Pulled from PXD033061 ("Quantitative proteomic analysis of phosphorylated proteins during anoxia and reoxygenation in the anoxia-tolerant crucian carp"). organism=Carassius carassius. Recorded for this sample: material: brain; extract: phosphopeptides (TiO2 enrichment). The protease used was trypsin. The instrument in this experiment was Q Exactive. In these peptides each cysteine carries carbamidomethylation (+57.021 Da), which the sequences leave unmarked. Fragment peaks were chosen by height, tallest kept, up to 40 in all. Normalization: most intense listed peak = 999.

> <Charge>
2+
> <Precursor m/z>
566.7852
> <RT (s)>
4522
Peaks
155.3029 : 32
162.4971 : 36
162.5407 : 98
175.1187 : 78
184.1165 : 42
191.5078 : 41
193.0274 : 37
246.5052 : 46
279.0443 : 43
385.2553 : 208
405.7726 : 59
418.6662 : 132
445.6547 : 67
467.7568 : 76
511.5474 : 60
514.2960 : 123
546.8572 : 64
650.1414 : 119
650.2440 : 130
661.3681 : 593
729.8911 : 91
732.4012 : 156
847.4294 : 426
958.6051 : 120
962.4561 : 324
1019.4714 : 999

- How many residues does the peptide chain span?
  10 residues.

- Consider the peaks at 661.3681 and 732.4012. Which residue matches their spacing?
  For a gap of 71.0331, the match is alanine (A), with residue mass 71.0371.

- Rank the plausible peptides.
  IGDDAFEPLR (confidence 99%)

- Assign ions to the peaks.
  175.1187 y(1)
385.2553 y(3)
514.2960 y(4)
661.3681 y(5)
732.4012 y(6)
847.4294 y(7)
962.4561 y(8)
1019.4714 y(9)

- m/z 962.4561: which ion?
  The ion observed at m/z 962.4561 is y(8). It represents the last 8 residues (DDAFEPLR), charge 1+.

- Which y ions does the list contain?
  y1, y3, y4, y5, y6, y7, y8 and y9.

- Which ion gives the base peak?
  m/z 1019.4714 is assigned as y(9), that is, the last 9 residues (GDDAFEPLR), charge 1+.